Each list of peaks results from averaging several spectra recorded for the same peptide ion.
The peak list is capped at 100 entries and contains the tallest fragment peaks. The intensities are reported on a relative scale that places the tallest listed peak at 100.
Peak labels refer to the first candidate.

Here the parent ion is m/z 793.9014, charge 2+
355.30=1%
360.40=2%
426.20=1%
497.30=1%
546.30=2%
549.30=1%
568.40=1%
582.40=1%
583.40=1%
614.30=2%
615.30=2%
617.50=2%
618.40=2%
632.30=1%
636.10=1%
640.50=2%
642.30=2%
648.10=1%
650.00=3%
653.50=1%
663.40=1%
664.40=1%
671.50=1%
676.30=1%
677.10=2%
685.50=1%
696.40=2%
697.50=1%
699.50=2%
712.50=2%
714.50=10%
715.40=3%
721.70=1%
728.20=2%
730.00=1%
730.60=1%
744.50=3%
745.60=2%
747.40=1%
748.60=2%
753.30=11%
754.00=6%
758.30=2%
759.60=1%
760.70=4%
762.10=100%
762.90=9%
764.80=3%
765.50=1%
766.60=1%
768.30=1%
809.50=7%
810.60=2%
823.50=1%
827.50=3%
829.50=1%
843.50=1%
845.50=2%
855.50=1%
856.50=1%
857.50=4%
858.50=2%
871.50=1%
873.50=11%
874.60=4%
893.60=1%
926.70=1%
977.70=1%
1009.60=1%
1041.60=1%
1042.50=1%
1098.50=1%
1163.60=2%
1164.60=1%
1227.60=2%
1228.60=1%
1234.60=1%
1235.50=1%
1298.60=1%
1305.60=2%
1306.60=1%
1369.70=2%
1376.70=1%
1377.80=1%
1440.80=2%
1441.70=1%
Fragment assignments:
m/z 615.30: y12^2
m/z 650.00: b13^2
m/z 714.50: y8
m/z 715.40: y8 M+1
m/z 809.50: y9-18
m/z 827.50: y9
m/z 873.50: b8
m/z 874.60: b8 M+1
m/z 1227.60: b12
m/z 1228.60: b12 M+1
Best candidate: NGGERM[+15.9949]VLPAGEAAAK
How sure: 0.99
Lower-ranked matches: n/a
Mods: oxidation on M6 | Explained intensity: 16% | From protein: Large ribosomal subunit protein eL6 (rpl6, P79071) | Location: 11-26

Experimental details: The origin of the sample is Schizosaccharomyces pombe. Fragmentation mode: CID. Fragment tolerance: 0.5 m/z.